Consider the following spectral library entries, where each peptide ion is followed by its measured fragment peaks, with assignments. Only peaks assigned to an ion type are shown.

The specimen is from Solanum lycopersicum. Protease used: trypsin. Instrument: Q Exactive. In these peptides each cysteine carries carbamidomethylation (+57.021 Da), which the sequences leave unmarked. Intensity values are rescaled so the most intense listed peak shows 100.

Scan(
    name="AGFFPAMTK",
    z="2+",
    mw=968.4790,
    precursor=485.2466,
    x=[120.081, 129.066, 129.103, 130.086, 141.102, 147.113, 169.097, 177.102, 205.098, 230.151, 248.160, 274.151, 276.134, 300.138, 316.166, 379.202, 401.186, 450.238, 529.282, 547.291, 676.346, 694.360, 898.458],
    intensity=[100, 2, 8, 2, 3, 4, 14, 4, 2, 1, 8, 3, 11, 7, 2, 10, 5, 6, 5, 41, 2, 12, 2],
    assignment=["imm F", "b2", "y1-H2O", "y1-NH3", "internal PA-CO", "y1", "internal PA", "internal GF-CO", "internal GF", "y2-H2O", "y2", "y5²⁺", "b3", "internal PAM", "internal FPA", "y3", "internal PAMT", "y4", "y5-H2O", "y5", "y6-H2O", "y6", "y8"]
)
Conf.: 99%

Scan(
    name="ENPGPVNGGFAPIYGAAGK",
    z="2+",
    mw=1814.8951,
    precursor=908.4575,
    x=[120.081, 129.102, 136.075, 147.113, 155.081, 204.135, 211.143, 351.205, 403.234, 566.298, 776.432, 786.912, 847.471, 1108.575, 1222.627],
    intensity=[9, 44, 14, 16, 12, 14, 10, 11, 14, 16, 40, 100, 12, 21, 19],
    assignment=["imm F", "y1-H2O", "imm Y", "y1", "internal PG", "y2", "internal PI", "internal PGPV", "y5", "y6", "y8", "y17²⁺", "y9", "y12", "y13"]
)
Conf.: 99%

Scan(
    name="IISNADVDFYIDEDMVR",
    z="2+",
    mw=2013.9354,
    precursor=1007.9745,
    x=[136.076, 175.119, 186.088, 199.181, 202.082, 227.175, 273.120, 388.148, 405.228, 520.256, 614.319, 649.296, 764.322, 877.416, 1040.476, 1187.544, 1302.568, 1401.648, 1516.656, 1788.767],
    intensity=[23, 12, 6, 89, 37, 26, 24, 30, 33, 9, 10, 41, 49, 45, 63, 66, 100, 52, 50, 34],
    assignment=["imm Y", "y1", "internal NA", "a2", "internal SN", "b2", "internal SNA", "internal SNAD", "y3", "y4", "b6", "y5", "y6", "y7", "y8", "y9", "y10", "y11", "y12", "y15"]
)
Conf.: 99%